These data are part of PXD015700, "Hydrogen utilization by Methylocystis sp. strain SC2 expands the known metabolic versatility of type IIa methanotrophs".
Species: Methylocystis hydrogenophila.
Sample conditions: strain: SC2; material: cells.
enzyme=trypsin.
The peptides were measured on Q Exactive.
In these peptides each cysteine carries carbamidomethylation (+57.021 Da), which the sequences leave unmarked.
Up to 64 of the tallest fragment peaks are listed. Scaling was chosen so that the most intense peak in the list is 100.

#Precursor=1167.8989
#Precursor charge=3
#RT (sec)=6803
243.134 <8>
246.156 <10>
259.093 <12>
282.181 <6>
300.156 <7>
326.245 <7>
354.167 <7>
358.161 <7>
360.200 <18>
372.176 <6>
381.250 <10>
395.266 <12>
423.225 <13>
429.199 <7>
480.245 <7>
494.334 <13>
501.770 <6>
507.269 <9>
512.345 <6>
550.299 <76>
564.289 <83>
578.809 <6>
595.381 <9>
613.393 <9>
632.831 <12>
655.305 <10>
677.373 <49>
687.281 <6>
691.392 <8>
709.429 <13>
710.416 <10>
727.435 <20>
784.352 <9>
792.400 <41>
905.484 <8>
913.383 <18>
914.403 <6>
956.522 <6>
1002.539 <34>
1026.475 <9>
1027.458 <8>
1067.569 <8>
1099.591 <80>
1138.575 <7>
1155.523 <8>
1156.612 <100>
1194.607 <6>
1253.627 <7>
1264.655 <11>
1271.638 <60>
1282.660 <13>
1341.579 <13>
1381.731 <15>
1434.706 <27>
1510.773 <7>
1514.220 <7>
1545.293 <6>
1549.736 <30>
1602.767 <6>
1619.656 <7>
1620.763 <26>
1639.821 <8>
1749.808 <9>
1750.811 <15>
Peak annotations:
m/z 246.156: y2 +AR
m/z 360.200: y3 +N
m/z 507.269: y4 +F
m/z 564.289: y5 +G
m/z 677.373: y6 +I
m/z 792.400: y7 +D
m/z 905.484: y8 +L
m/z 1002.539: y9 +P
m/z 501.770: y9^2
m/z 1099.591: y10 +P
m/z 550.299: y10^2
m/z 1156.612: y11 +G
m/z 578.809: y11^2
m/z 1271.638: y12 +D
m/z 1434.706: y13 +Y
m/z 1549.736: y14 +D
m/z 1620.763: y15 +A
m/z 1749.808: y16 +E
m/z 326.245: b3 +LVL
m/z 512.345: b5 +SV
m/z 613.393: b6 +T
m/z 727.435: b7 +N
m/z 1067.569: b10 +PDQ
m/z 1282.660: b13 +GSA
m/z 1381.731: b14 +V
m/z 1510.773: b15 +E
m/z 1639.821: b16 +E
m/z 1253.627: y12-18
m/z 1602.767: y15-18
m/z 395.266: b4-18
m/z 494.334: b5-18
m/z 595.381: b6-18
m/z 709.429: b7-18
m/z 710.416: b7-17
m/z 1194.607: b12-17
m/z 1264.655: b13-18
m/z 243.134: EL internal
m/z 259.093: EE internal
m/z 300.156: AVE internal
m/z 354.167: EEL-18 internal
m/z 358.161: VEE internal
m/z 372.176: EEL internal
m/z 423.225: PPLD internal
m/z 429.199: AVEE internal
m/z 1750.811: y16 isotope
Leading candidate: LVLSVTNPDQGSAVEELEADYDGPPLDIGFNAR, confident
Molecular formula: C153H237N39O55; Calculated mass: 3500.6947 Da; Error: -5.7 ppm; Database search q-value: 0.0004